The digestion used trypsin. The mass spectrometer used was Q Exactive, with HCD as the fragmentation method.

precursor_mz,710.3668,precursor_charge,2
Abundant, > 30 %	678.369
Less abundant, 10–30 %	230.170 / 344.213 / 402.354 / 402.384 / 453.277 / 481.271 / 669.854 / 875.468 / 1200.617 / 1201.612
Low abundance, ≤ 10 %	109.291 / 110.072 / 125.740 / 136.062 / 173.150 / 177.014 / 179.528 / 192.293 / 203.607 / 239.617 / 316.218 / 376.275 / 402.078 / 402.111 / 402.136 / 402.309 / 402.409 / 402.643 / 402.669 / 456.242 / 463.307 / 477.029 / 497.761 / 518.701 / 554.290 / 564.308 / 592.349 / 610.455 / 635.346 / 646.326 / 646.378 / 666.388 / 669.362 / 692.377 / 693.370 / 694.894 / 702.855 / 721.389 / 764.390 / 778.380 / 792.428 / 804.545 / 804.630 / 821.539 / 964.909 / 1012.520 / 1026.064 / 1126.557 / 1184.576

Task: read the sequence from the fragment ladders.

The 2+ precursor ion, m/z 710.3668, has neutral mass 1418.719 Da.

Start at 19.018 (water plus a proton) and follow the y series from the C-terminus:
y1 376.275: +357.257 = K(+229.16)
y2 463.307: +87.032 = S
y3 592.349: +129.042 = E
y4 721.389: +129.040 = E
y5 792.428: +71.039 = A
From: last y ion; to: whole peptide (MH+); difference: 627.30 = a gap that this step does not resolve

Reading from the N-terminal end, the b series starts at a proton (1.007):
b1 344.213: +343.206 = N with the terminal +229.16
b2 481.271: +137.058 = H

Joining the ladders at b 481.271 and y 792.428: 147.03 = M(+15.99)

matched_peptide = (+229.16)-NHM(+15.99)AEESK(+229.16); calculated_mass = 1418.723 Da.

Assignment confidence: secure
Matched peaks:
imm. H 110.072
intact tag 230.170
a1 316.218
b1 344.213
y1 376.275
a2 453.277
y2 463.307
b2 481.271
b3-CH4SO 564.308
y3 592.349
b4-CH4SO 635.346
p-CH4SO(2+) 678.369
y4 721.389
b5-CH4SO 764.390
y5 792.428
y6-CH4SO 875.468
y7-CH4SO 1012.520